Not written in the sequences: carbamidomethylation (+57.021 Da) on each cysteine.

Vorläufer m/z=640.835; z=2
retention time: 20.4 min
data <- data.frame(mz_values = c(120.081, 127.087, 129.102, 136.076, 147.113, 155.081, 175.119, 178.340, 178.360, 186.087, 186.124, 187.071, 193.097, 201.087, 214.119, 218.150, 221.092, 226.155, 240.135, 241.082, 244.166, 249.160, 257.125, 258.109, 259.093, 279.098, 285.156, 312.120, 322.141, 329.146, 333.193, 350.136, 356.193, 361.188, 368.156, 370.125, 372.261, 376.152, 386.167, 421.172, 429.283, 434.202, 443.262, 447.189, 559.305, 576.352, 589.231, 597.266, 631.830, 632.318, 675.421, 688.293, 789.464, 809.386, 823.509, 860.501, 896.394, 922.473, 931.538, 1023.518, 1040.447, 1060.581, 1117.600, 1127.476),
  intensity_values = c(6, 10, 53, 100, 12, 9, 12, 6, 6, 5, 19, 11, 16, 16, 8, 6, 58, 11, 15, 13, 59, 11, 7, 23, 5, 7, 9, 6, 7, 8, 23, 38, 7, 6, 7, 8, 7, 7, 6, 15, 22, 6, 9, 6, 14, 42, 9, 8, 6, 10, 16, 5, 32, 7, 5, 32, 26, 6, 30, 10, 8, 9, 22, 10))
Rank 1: YGEAANVFGKPK
Estimated probability: 0.99
Also possible: -
Modifications: none
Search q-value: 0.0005
Precursor neutral mass: 1279.655 Da
Specificity: one end was not made by the enzyme
Annotation: 136.076 -> imm Y, 244.166 -> y2, 221.092 -> b2, 129.102 -> y1-18, 576.352 -> y5, 350.136 -> b3, 860.501 -> y8, 789.464 -> y7, 931.538 -> y9, 258.109 -> int(GEA), 333.193 -> int(FGK), 1117.600 -> y11, 429.283 -> y4, 186.124 -> int(GK), 675.421 -> y6, 193.097 -> a2, 201.087 -> int(EA), 421.172 -> b4, 559.305 -> y11^2, 147.113 -> y1, 187.071 -> int(GE), 226.155 -> y2-18, 632.318 -> precursor-17^2, 1060.581 -> y10, 285.156 -> int(ANV), 589.231 -> b6-17, 329.146 -> int(GEAA), 214.119 -> int(NV), 356.193 -> int(AANV), 372.261 -> y3, 257.125 -> int(AAN), 322.141 -> a3, 631.830 -> precursor-18^2, 386.167 -> int(EAAN), 361.188 -> int(NVF), 120.081 -> imm F, 186.087 -> int(AN), 688.293 -> b7-17

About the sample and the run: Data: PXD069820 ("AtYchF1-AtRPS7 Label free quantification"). Material from Arabidopsis thaliana was analysed. Recorded for this sample: material: whole seedlings; time: 11 days old. The digest was prepared with trypsin. The spectra come from Orbitrap Fusion Lumos, and fragmentation was by HCD.